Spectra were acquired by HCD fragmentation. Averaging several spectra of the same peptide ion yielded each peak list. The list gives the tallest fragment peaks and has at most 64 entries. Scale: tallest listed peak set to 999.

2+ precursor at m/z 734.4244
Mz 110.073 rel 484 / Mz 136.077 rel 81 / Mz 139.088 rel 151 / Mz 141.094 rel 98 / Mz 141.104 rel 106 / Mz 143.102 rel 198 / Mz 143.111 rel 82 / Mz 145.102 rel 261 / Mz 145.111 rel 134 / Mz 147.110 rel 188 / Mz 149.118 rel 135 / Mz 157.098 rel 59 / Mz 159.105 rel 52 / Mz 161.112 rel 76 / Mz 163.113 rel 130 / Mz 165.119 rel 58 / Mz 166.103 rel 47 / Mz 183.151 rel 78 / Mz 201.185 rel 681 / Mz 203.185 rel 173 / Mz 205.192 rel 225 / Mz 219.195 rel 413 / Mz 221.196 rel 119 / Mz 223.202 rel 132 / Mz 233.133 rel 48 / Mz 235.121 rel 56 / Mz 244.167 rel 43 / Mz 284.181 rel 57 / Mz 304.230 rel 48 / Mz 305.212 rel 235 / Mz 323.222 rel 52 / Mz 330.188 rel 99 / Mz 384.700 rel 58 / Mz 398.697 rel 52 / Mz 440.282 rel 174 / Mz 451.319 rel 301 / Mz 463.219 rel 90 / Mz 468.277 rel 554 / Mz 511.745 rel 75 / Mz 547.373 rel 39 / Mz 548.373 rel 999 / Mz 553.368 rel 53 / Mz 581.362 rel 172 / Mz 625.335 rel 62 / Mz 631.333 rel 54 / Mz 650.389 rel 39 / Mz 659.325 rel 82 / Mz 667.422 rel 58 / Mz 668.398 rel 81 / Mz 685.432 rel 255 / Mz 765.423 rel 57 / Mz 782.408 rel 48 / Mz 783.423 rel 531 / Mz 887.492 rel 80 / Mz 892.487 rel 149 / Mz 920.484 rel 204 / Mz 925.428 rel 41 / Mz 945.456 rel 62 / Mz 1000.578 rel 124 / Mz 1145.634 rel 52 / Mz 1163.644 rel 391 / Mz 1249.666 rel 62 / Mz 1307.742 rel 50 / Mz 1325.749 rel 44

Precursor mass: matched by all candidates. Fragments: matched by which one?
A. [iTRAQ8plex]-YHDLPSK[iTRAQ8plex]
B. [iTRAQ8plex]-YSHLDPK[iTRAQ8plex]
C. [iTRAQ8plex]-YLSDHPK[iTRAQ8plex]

Answer: C
Ion types: b and y; matched: 3 for A, 5 for B and 10 for C.

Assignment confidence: very strong
Annotation: 110.073 -> imm. H; 136.077 -> imm. Y; 235.121 -> internal HP; 305.212 -> intact tag; 440.282 -> a1; 451.319 -> y1; 468.277 -> b1; 548.373 -> y2; 553.368 -> a2; 581.362 -> b2; 650.389 -> b3-H2O; 667.422 -> y3-H2O; 668.398 -> b3; 685.432 -> y3; 783.423 -> b4; 887.492 -> y5; 892.487 -> a5; 920.484 -> b5; 1000.578 -> y6